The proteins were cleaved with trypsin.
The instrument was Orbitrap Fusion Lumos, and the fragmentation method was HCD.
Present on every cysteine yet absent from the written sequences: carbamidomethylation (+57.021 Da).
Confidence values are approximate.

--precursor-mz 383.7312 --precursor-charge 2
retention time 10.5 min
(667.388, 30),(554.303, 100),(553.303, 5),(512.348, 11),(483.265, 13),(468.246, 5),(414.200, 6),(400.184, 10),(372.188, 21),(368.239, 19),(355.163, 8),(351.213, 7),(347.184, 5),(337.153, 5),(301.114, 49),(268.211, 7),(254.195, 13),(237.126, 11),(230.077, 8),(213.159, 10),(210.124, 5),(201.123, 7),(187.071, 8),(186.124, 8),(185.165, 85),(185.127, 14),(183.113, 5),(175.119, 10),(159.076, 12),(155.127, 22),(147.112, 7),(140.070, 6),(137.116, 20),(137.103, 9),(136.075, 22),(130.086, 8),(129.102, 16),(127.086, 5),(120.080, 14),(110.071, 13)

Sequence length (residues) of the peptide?
Number of residues: 7.

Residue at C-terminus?
Lysine, K.

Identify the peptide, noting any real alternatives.
VIADNVK(+8), confident, 99%

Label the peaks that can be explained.
ion	m/z
y5	554.303
a2	185.165
internal-ADN	301.114
y6	667.388
y1	155.127
y1-18	137.116
y3	368.239
internal-IA	185.127
y4	483.265
y2	254.195
internal-AD-28	159.076
internal-ADNV	400.184
b2	213.159
internal-AD	187.071
internal-DN	230.077
y3-17	351.213
internal-IADN	414.200